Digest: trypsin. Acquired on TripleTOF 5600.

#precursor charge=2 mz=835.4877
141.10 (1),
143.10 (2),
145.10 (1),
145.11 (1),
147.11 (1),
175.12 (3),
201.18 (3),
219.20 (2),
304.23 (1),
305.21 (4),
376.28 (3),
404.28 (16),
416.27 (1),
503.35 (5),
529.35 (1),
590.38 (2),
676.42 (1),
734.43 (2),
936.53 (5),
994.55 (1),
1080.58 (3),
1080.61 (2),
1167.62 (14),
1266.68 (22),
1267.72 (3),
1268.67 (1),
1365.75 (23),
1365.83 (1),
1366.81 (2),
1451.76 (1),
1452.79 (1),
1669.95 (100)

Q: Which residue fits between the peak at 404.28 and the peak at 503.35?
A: The spacing comes out at 99.07. That corresponds to valine (V), residue mass 99.07.

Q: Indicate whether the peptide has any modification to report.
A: Yes, as follows: an iTRAQ 8-plex tag on the N-terminus.

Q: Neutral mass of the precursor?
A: 1668.961 Da, calculated as (m/z − 1.00728) × 2.

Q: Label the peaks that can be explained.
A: 175.12 = y1 +R | 416.27 = y4 +GAI | 529.35 = y5 +L | 676.42 = y6 +F | 936.53 = y8 +PY | 1080.58 = y10 +GS | 1167.62 = y11 +S | 1266.68 = y12 +V | 404.28 = b1 +[iTRAQ8plex]-V | 503.35 = b2 +V | 590.38 = b3 +S | 734.43 = b5 +GS | 994.55 = b7 +PY | 376.28 = a1 | 1669.95 = parent | 305.21 = whole tag

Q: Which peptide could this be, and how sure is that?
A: [iTRAQ8plex]-VVSGSPYFLGAIR - 0.99

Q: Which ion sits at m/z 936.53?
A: The peak at m/z 936.53 comes from y8, that is, the last 8 residues (PYFLGAIR), charge 1+.

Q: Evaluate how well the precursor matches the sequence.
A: That is an error of +6.1 ppm, since the calculated m/z is 835.4826.

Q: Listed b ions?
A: b1, b2, b3, b5 and b7.